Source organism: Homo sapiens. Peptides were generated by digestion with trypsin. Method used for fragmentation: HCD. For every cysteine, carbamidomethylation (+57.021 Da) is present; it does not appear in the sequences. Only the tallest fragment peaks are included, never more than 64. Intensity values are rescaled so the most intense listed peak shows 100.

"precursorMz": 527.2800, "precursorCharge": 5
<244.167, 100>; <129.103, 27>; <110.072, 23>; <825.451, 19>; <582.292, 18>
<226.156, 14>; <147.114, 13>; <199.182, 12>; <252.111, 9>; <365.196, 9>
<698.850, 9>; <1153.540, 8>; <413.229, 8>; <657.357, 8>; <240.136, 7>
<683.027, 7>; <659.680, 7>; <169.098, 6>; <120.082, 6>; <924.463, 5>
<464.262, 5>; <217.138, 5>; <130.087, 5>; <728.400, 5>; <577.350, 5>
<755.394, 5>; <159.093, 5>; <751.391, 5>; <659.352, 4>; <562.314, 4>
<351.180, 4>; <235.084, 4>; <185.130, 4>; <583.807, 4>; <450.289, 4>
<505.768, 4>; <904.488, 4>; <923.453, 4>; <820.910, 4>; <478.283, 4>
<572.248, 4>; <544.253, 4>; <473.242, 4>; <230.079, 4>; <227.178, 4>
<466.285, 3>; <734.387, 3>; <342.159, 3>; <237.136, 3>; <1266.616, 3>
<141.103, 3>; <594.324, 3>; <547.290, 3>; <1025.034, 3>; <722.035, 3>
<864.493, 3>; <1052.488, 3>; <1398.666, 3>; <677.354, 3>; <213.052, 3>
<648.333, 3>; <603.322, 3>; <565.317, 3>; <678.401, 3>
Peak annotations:
mz,ion
147.11,y1 +K
244.17,y2 +P
473.24,y4 +ND
657.36,y6 +AI
728.40,y7 +A
825.45,y8 +P
413.23,y8^2+
583.81,y11^2+ +FGH
648.33,y12^2+ +E
698.85,y13^2+ +T
755.39,y14^2+ +I
820.91,y15^2+ +M
227.18,b2 +IL
478.28,b4 +NH
577.35,b5 +V
678.40,b6 +T
864.49,b7 +W
562.31,b9^2+ +KM
904.49,b15^2+
603.32,b15^3+
659.35,b17^3+ +PA
683.03,b18^3+ +A
129.10,y1-H2O
130.09,y1-NH3
226.16,y2-H2O
199.18,a2
450.29,a4
141.10,internal PA-CO
169.10,internal PA
185.13,internal AI
230.08,internal ND
237.14,internal HV
240.14,internal PAA
252.11,internal NH
342.16,internal FGH
351.18,internal NHV
365.20,internal LNH
464.26,internal LNHV
582.29,internal PAAIND
110.07,immonium H
120.08,immonium F
159.09,immonium W
659.68,b17^3+ isotope
Sequence: ILNHVTWKMITEFGHPAAINDPK
Reliability: 90%
Other candidates: none found
Chemical formula: C121H186N32O32S
Explained intensity: 83%
Taxon: Homo sapiens